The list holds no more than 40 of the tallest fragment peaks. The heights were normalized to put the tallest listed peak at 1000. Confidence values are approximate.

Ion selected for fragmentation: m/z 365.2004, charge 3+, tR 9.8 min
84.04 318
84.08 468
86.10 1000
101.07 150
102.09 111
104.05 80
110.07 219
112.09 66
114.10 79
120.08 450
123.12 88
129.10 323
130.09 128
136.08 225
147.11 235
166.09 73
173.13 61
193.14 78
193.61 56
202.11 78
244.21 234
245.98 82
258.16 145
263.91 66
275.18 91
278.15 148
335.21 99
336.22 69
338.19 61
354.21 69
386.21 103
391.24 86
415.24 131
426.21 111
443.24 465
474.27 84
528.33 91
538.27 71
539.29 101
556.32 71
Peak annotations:
ion	m/z
imm Q-NH3	84.04
imm K-NH3	84.08
imm L/I	86.10
imm Q	101.07
imm M	104.05
imm R-NH3	112.09
y1-H2O	129.10
y1-NH3	130.09
y1	147.11
b3²⁺	193.61
b2	258.16
y2	278.15
b3	386.21
y3	391.24
a4	415.24
b4-NH3	426.21
b4	443.24
y4-CH4SO	474.27
a5	528.33
y4	538.27
b5-NH3	539.29
b5	556.32
Peptide matches: {"RTQGLM[+15.9949]IMK": "99%"}
Mods: oxidation on M6 | Molecular formula: C45H84N14O13S2 | Share of listed intensity explained: 66% | Backbone bonds with an ion: 7 of 8 | From protein: Receptor-interacting serine/threonine-protein kinase 1 (RIPK1, Q13546) | Location: 37-45 | Residues whose order the peaks leave open: R1-T2

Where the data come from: Species of origin: Homo sapiens. The sample: material: kidney tumour tissue; clinical group: renal cell carcinoma; extract: HLA class I immunopeptides (W6/32 immunoprecipitation); fraction: 2. Enzyme field: none; sample not digested. Instrument of acquisition: Q Exactive HF.